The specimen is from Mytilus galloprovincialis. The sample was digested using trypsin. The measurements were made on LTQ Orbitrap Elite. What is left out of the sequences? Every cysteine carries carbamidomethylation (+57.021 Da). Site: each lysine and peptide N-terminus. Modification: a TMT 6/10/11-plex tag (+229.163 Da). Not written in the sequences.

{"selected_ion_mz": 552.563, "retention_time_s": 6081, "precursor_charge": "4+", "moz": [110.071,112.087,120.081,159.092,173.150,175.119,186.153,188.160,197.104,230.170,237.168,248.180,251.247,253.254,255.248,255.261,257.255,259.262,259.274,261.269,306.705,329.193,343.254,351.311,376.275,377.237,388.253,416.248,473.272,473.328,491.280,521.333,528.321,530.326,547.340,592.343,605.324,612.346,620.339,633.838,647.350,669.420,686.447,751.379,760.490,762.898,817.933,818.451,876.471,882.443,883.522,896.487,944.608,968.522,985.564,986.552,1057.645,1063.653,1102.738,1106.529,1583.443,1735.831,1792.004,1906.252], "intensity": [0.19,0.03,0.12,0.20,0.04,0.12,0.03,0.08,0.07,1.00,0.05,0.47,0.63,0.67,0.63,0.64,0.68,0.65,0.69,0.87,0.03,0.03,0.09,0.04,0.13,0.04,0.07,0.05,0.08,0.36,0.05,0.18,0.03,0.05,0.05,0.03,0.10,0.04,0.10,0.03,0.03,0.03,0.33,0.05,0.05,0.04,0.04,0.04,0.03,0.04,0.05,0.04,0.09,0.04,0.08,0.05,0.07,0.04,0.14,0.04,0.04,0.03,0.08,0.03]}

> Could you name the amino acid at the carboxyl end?
That is lysine (K).

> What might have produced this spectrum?
WGFMNKPSDGRPK
Certainty: very strong
Lower-ranked matches: none

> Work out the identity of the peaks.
{"230.17": "whole tag", "473.33": "y2", "686.45": "y4", "159.09": "imm W", "376.28": "y1", "120.08": "imm F", "620.34": "b3", "985.56": "y7", "1792.00": "y12", "473.27": "b2", "388.25": "a1", "237.17": "y2²⁺", "416.25": "b1", "751.38": "b4", "669.42": "y4-NH3", "329.19": "y7³⁺", "112.09": "imm R-NH3", "306.71": "y3-NH3²⁺", "592.34": "a3"}

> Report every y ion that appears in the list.
y1, y2, y4, y7 and y12.

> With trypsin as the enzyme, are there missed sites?
No missed cleavages.

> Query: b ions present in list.
b1, b2, b3 and b4.